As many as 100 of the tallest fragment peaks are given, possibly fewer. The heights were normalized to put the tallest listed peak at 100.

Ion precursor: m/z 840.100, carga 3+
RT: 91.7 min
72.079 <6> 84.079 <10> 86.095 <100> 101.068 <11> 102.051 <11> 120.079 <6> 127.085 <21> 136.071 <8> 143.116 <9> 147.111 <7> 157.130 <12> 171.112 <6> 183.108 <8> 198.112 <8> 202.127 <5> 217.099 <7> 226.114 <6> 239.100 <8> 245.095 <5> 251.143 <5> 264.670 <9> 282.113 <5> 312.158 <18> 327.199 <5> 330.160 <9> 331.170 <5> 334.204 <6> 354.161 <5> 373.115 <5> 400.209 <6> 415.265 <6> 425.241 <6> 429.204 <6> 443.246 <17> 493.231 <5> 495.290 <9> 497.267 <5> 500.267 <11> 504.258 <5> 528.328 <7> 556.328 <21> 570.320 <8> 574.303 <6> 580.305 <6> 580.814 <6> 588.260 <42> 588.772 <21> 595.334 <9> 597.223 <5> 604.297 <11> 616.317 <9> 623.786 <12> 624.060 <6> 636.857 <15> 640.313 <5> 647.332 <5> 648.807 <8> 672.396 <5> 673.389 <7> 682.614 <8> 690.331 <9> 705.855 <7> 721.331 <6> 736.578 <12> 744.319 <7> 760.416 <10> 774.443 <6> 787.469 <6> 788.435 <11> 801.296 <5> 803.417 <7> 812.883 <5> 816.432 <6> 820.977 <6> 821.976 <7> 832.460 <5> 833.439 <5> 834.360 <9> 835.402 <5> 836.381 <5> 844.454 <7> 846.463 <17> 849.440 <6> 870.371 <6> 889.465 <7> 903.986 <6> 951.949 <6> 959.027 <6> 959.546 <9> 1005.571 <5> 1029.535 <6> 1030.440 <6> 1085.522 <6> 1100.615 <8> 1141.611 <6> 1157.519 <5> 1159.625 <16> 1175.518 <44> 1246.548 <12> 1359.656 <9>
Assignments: nothing assigned
Match: not identified
Observed mass: 2517.278 Da

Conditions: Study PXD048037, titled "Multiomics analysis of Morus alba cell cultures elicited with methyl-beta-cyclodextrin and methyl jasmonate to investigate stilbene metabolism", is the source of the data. The sample was obtained from Morus alba. The sample: material: suspension culture cells; extract: total protein, phenol extraction, tryptic digest. Proteins were subjected to digestion with trypsin. Spectra were acquired by CID fragmentation; the instrument was 6550 iFunnel Q-TOF LC/MS.